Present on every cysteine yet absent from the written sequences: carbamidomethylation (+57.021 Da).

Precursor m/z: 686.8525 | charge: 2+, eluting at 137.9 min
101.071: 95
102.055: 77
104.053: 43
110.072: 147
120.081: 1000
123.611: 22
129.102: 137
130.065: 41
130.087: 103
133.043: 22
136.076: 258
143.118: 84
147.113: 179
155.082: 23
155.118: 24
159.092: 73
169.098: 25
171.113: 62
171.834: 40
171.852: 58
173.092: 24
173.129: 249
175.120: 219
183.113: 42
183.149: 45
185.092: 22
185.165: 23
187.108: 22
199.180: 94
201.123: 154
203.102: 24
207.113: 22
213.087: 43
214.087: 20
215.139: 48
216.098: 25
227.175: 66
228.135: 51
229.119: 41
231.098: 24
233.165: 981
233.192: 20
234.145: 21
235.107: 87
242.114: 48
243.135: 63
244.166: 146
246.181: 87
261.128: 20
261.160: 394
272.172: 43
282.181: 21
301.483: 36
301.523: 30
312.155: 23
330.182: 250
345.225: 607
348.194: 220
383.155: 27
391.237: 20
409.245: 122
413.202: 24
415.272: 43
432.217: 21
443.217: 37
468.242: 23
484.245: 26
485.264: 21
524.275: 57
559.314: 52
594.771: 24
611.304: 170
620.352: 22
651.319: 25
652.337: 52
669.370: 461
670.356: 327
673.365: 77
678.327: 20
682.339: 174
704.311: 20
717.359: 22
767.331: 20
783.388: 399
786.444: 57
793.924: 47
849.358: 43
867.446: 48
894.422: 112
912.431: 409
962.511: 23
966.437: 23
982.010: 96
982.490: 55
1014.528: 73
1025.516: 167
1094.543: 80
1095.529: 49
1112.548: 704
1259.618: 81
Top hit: LFSLETASDYVK
Probability: 99%
Mods: none
Monoisotopic mass: 1371.6922 Da
Precursor error: -1.3 ppm
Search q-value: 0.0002
Cleavage: one end was not made by the enzyme
Order not fixed by the main ion series: none
Fragment annotation: 102.055 imm(E), 120.081 imm(F), 129.102 y1-H2O, 130.087 y1-NH3, 136.076 imm(Y), 147.113 y1, 155.082 int(TA-H2O), 173.092 int(TA), 173.129 int(SL-CO), 183.113 int(SL-H2O), 201.123 int(SL), 203.102 int(ET-CO), 207.113 int(FS-CO), 213.087 int(ET-H2O), 215.139 int(LE-CO), 231.098 int(ET), 233.165 a2, 235.107 int(FS), 243.135 int(LE), 246.181 y2, 261.160 b2, 330.182 b3-H2O, 348.194 b3, 391.237 y3-H2O, 409.245 y3, 524.275 y4, 611.304 y5, 682.339 y6, 783.388 y7, 894.422 y8-H2O, 912.431 y8, 1025.516 y9, 1094.543 y10-H2O, 1095.529 y10-NH3, 1112.548 y10, 1259.618 y11

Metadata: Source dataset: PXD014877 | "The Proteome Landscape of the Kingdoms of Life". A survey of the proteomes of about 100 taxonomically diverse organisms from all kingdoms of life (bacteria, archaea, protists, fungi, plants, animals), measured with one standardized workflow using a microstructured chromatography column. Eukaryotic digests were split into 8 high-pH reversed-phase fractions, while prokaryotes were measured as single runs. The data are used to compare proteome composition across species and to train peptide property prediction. Experimental condition: organism: Gallus gallus; fraction: high-pH fraction 7. The protease used was trypsin. Acquisition: HCD on Q Exactive.